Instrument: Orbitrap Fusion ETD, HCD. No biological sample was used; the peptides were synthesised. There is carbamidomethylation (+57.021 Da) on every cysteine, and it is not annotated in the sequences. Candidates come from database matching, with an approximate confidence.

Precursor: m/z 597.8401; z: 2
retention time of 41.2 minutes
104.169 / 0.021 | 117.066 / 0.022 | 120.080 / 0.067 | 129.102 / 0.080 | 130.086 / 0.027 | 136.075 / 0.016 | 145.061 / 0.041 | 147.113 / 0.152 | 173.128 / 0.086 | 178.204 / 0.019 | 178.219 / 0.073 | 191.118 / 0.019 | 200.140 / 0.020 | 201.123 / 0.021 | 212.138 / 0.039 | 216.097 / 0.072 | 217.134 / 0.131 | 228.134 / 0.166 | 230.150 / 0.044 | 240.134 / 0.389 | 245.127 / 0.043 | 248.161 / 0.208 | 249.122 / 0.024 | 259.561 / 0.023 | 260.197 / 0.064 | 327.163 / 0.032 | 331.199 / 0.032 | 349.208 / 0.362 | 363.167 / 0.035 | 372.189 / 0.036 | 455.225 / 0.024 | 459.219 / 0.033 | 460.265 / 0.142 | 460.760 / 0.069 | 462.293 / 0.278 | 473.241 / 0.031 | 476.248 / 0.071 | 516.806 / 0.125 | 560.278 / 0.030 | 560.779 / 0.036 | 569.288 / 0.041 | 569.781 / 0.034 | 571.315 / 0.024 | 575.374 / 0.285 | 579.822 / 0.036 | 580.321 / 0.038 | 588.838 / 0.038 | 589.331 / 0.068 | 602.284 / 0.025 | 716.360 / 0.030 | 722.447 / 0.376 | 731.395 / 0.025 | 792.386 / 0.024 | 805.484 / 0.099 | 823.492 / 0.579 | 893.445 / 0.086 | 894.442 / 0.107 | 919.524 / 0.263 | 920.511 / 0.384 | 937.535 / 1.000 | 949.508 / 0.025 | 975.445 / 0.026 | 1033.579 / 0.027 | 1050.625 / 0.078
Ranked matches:
* GSINTFLLTTK | 0.99
Modified residues: none | Formula: C54H91N13O17 | Backbone bonds with an ion: 9 of 10 | Precursor neutral mass: 1193.666 Da | Order taken from the database: G1-S2
Identified fragments: y(8) (937.535); y(7) (823.492); b(3)-H2O (240.134); y(8)-NH3 (920.511); y(6) (722.447); y(3) (349.208); y(5) (575.374); y(4) (462.293); y(8)-H2O (919.524); y(2) (248.161); internal-IN (228.134); y(1) (147.113); y(8)-H2O 2+ (460.265); y(9)-H2O 2+ (516.806); y(7)-H2O (805.484); internal-SI-CO (173.128); y(1)-H2O (129.102); y(9) (1050.625); internal-NT (216.097); internal-INTF (476.248); y(8)-NH3 2+ (460.760); parent-NH3 2+ (589.331); Imm-F (120.080); a(3) (230.150); b(2) (145.061); parent-H2O 2+ (588.838); b(4) (372.189); internal-NTF (363.167); y(3)-H2O (331.199); b(5) (473.241); b(7)-NH3 (716.360); y(1)-NH3 (130.086); internal-TF (249.122); b(5)-H2O (455.225); a(2) (117.066); internal-SI (201.123); internal-IN-CO (200.140)